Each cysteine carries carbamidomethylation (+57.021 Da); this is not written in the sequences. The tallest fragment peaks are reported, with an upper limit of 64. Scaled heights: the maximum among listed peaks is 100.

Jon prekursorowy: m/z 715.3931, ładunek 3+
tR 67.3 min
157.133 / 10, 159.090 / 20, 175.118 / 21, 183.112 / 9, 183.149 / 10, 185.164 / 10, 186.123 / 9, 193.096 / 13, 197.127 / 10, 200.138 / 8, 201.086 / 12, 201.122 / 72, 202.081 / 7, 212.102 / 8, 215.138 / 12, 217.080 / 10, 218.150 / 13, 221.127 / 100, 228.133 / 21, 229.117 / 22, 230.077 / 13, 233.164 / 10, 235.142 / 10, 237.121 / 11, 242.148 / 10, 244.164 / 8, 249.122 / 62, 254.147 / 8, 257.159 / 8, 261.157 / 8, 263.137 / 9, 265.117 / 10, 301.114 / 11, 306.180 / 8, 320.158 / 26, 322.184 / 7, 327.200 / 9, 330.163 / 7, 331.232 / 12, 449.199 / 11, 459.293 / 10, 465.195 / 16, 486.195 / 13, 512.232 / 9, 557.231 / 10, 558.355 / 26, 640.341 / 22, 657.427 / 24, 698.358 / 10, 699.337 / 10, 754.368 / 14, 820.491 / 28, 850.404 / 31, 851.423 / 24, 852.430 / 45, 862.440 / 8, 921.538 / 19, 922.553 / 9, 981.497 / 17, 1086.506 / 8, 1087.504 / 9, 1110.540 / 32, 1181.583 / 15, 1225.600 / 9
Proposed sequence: DLQGGKPLADDLTYVVQIAK (prob. 0.90)
PTMs: none; Formula: C96H158N24O31; Mass error: +2.3 ppm; Matched intensity: 27%; Bonds covered: 9 of 19; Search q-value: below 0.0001; Protein: Uncharacterized protein (PHATRDRAFT_42650, B7FP22); Protein's organism: Phaeodactylum tricornutum; Neutral mass: 2143.157 Da
Identified fragments:
218.150: y2
331.232: y3
459.293: y4
558.355: y5
657.427: y6
820.491: y7
921.538: y8
229.117: b2
1110.540: b11
200.138: y2-H2O
201.122: a2
327.200: VVQ internal
330.163: DLT internal
512.232: PLADD internal

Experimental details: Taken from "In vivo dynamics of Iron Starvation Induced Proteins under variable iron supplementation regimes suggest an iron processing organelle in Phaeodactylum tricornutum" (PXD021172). Biological source: Phaeodactylum tricornutum. Peptides were generated by digestion with trypsin. Spectrometer: Q Exactive Plus.